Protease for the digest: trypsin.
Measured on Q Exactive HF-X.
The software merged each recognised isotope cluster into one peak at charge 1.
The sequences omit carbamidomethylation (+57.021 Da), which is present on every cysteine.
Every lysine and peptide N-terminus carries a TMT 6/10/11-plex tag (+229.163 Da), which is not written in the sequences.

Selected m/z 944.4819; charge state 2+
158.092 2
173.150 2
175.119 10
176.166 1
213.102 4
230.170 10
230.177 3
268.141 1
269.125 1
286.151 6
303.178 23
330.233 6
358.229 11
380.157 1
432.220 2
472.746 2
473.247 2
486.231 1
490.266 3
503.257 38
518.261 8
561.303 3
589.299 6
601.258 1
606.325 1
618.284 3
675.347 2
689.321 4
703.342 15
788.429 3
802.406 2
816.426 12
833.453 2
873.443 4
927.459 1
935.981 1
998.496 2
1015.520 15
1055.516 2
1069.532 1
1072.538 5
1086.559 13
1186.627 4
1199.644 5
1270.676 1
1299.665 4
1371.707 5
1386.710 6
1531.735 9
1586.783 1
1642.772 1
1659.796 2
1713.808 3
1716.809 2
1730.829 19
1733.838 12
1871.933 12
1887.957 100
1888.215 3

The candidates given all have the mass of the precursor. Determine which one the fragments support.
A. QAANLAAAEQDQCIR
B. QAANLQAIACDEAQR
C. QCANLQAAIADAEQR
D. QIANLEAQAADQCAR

C

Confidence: very strong, 99%
Peak identities: 158.092: y_1-NH3 | 175.119: y_1 | 230.170: whole tag | 286.151: y_2-NH3 | 303.178: y_2 | 330.233: a_1 | 358.229: b_1 | 432.220: y_3 | 472.746: y_9^2 | 486.231: y_4-NH3 | 490.266: a_2 | 503.257: y_4 | 518.261: b_2 | 561.303: a_3 | 589.299: b_3 | 601.258: y_5-NH3 | 618.284: y_5 | 675.347: a_4 | 689.321: y_6 | 703.342: b_4 | 788.429: a_5 | 802.406: y_7 | 816.426: b_5 | 873.443: y_8 | 927.459: b_6-NH3 | 998.496: b_7-NH3 | 1015.520: b_7 | 1055.516: y_10-NH3 | 1069.532: b_8-NH3 | 1072.538: y_10 | 1086.559: b_8 | 1199.644: b_9 | 1270.676: b_10 | 1299.665: y_12 | 1887.957: p